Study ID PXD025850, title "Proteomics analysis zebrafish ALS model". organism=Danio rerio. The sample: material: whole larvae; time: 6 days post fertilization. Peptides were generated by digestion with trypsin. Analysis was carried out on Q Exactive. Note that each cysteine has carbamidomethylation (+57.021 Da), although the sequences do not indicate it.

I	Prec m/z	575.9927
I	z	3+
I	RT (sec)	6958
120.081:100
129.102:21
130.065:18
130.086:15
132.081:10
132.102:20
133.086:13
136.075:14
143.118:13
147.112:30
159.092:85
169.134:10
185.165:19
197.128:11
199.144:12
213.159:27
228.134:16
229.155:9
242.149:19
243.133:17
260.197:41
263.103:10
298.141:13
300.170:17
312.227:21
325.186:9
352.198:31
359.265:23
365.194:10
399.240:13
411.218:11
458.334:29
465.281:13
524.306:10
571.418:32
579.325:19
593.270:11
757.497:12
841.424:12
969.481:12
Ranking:
1) LTHLNFDQWIVVLK - 0.99
Formula: C83H128N20O20
Monoisotopic mass: 1724.9614 Da
Cleavages seen: 10 of 13
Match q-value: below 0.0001
From protein: Calcium-transporting ATPase (atp2a1, Q642Z0)
Location: 959-972
Organism: Danio rerio
Precursor neutral mass: 1724.956 Da
Order not fixed by the main ion series: L1-H3, F6-D7
Fragment matches: y(1) = 147.112, y(2) = 260.197, y(3) = 359.265, y(4) = 458.334, y(5) = 571.418, y(6) = 757.497, b(3) = 352.198, b(4) = 465.281, b(5) = 579.325, b(7) = 841.424, b(8) = 969.481, y(1)-H2O = 129.102, y(1)-NH3 = 130.086, b(2)-H2O = 197.128, IV-CO internal = 185.165, VV internal = 199.144, IV internal = 213.159, LN internal = 228.134, FD internal = 263.103, WI internal = 300.170, IVV internal = 312.227, HLN internal = 365.194, WIV internal = 399.240, imm(F) = 120.081, imm(W) = 159.092